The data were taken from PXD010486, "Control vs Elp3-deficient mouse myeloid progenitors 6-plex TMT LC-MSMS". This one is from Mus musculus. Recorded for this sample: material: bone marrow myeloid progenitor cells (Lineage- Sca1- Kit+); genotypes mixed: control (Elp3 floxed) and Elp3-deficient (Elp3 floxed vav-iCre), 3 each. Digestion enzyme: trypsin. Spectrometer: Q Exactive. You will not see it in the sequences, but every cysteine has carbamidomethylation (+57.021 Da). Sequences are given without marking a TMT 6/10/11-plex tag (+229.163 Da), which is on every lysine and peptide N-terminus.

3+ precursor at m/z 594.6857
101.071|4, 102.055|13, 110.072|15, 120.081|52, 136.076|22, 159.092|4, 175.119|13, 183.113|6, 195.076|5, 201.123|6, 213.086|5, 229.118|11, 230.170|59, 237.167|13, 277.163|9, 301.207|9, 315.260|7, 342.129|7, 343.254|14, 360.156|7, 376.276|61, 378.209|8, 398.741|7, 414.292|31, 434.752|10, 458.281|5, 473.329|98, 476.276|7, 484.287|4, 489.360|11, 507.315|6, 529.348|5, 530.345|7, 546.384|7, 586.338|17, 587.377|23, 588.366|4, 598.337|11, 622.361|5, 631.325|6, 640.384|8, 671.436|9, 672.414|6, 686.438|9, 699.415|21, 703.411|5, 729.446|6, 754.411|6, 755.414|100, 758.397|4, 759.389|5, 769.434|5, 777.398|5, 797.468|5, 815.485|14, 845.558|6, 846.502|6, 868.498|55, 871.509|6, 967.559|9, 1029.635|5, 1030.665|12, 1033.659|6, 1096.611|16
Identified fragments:
  102.06 imm(E)
  201.12 int DL-28
  229.12 int DL
  230.17 intact tag
  237.17 y2^2
  301.21 b1
  342.13 int PED
  376.28 y1
  414.29 b2
  473.33 y2
  587.38 y3
  640.38 b4
  686.44 y4
  755.41 b5
  797.47 y5-18
  815.49 y5
  868.50 b6
  967.56 b7
  1096.61 b8
Peptide call: ALPEDLVEVNPK 0.99
Modifications: only the fixed ones
Molecular formula: C75[13C]8H138N16[15N]2O24
Intensity explained: 58%
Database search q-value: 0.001
Source protein: Plastin-2 (Lcp1, Q61233)
Neutral mass: 1781.035 Da
Specificity: one end was not made by the enzyme
Residues the ladder does not order: P3-E4